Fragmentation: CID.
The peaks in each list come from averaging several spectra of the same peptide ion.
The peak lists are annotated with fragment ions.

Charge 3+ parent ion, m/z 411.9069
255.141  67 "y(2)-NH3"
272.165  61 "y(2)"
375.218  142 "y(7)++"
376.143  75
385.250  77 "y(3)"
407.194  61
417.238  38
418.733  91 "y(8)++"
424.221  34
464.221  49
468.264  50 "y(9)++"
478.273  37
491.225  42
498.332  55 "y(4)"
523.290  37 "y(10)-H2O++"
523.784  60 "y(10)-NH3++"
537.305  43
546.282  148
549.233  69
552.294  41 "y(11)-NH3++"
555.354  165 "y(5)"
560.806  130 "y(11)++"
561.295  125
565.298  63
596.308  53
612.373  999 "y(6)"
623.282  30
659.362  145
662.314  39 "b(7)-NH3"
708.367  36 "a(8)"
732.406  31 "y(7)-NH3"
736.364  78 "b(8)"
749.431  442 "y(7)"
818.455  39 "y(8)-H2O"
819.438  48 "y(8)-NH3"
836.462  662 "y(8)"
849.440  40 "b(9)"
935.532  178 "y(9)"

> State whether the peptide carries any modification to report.
Negative.

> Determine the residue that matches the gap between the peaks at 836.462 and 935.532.
The gap comes to 99.070. The residue that fits is valine (V), residue mass 99.068.

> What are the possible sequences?
#1 LGQVSHGGLLPR (prob. 99%)

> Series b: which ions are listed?
b8 and b9.